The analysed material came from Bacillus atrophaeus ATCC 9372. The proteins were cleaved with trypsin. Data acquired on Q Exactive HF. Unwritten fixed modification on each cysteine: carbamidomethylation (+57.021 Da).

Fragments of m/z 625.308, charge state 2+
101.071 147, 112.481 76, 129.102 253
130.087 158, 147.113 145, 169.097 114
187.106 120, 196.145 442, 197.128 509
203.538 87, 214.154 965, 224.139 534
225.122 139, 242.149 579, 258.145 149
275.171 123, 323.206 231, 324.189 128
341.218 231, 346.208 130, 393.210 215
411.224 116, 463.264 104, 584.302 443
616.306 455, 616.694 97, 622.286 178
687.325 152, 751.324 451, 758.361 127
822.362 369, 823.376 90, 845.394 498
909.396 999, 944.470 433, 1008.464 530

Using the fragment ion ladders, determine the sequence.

The 2+ precursor at m/z 625.308 corresponds to a neutral mass of 1248.601 Da.

y series, C-terminal residue first, counted from water plus a proton (19.018):
y1 147.113: +128.095 = K
y2 275.171: +128.058 = Q
y3 346.208: +71.037 = A
y5 622.286: +276.078 = a gap that may be E + M(+15.99) (this step gives no order)
y6 751.324: +129.038 = E
y7 822.362: +71.038 = A
y8 909.396: +87.034 = S
y9 1008.464: +99.068 = V
Interval from the last y ion to the full peptide (MH+): 241.14 = a gap that may be L/I + Q (this step gives no order)

Beginning at a proton (1.007), read the b ions from the N-terminus:
b2 242.149: +241.142 = a gap that may be L/I + Q (this step gives no order)
b3 341.218: +99.069 = V

Partial sequence: <241.142>VSAE<276.078>AQK.

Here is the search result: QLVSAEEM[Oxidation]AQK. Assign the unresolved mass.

241.142: QL, 241.143 by calculation
276.078: EM[Oxidation], 276.078 by calculation
Peptide mass: 1248.602 Da (calculated).

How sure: 99%
Annotation: a(1) = 101.071, y(1)-H2O = 129.102, y(1)-NH3 = 130.087, y(1) = 147.113, VS-H2O internal = 169.097, VS internal = 187.106, a(2) = 214.154, b(2)-H2O = 224.139, b(2)-NH3 = 225.122, b(2) = 242.149, y(2)-NH3 = 258.145, y(2) = 275.171, b(3)-H2O = 323.206, b(3)-NH3 = 324.189, b(3) = 341.218, y(3) = 346.208, b(4)-NH3 = 411.224, precursor-H2O(2+) = 616.306, y(5) = 622.286, y(6)-CH4SO = 687.325, y(6) = 751.324, y(7)-CH4SO = 758.361, y(7) = 822.362, y(8)-CH4SO = 845.394, y(8) = 909.396, y(9)-CH4SO = 944.470, y(9) = 1008.464